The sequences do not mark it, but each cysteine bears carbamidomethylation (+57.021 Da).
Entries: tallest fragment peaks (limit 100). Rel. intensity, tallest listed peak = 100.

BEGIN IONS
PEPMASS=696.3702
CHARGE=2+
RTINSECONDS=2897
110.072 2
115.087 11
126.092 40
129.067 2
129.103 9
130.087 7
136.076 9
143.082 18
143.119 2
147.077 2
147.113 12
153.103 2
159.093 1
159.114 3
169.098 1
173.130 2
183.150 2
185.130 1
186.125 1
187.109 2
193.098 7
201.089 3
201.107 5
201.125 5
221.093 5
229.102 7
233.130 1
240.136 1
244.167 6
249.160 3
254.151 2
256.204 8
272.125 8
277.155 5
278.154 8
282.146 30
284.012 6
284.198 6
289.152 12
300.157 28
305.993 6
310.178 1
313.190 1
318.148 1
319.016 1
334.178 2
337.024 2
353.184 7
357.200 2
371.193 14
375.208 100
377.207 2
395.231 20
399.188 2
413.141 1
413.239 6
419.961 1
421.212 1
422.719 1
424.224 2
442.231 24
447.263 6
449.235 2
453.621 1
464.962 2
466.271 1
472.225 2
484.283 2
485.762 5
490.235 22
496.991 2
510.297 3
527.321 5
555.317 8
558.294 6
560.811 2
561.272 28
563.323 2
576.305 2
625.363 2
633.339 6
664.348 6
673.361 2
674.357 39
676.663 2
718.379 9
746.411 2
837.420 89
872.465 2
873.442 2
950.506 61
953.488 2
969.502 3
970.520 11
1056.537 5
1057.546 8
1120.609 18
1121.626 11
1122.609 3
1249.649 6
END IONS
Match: AAEK[Acetyl]LYLADPMK [very strong]
Modifications: acetylation on K4
Theoretical neutral mass: 1390.7166 Da
Source protein: Signal recognition particle 9 kDa protein (SRP9, P49458)
Residues: 13-24
Protein's organism: Homo sapiens
Order not shown by the fragments: none
Assignments: 147.11 [y1] | 278.15 [y2] | 375.21 [y3] | 490.24 [y4] | 561.27 [y5] | 674.36 [y6] | 837.42 [y7] | 950.51 [y8] | 1120.61 [y9] | 560.81 [y9^2+] | 1249.65 [y10] | 143.08 [b2] | 272.13 [b3] | 442.23 [b4] | 555.32 [b5] | 718.38 [b6] | 129.10 [y1-18] | 130.09 [y1-17] | 357.20 [y3-18] | 472.23 [y4-18] | 424.22 [b4-18] | 115.09 [a2] | 527.32 [a5] | 185.13 [internal LA] | 201.09 [internal AE] | 201.11 [internal PM-28] | 229.10 [internal PM] | 249.16 [internal LY-28] | 256.20 [internal K[Acetyl]L-28] | 277.16 [internal LY] | 282.15 [internal EK[Acetyl]-18] | 284.20 [internal K[Acetyl]L] | 300.16 [internal EK[Acetyl]] | 353.18 [internal AEK[Acetyl]-18] | 371.19 [internal AEK[Acetyl]] | 395.23 [internal EK[Acetyl]L-18] | 413.24 [internal EK[Acetyl]L] | 447.26 [internal K[Acetyl]LY] | 576.31 [internal EK[Acetyl]LY] | 126.09 [Imm-K(ac)-17] | 136.08 [Imm-Y] | 143.12 [Imm-K(ac)]

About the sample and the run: The specimen is from Homo sapiens. Protease: trypsin. Fragmentation mode: HCD.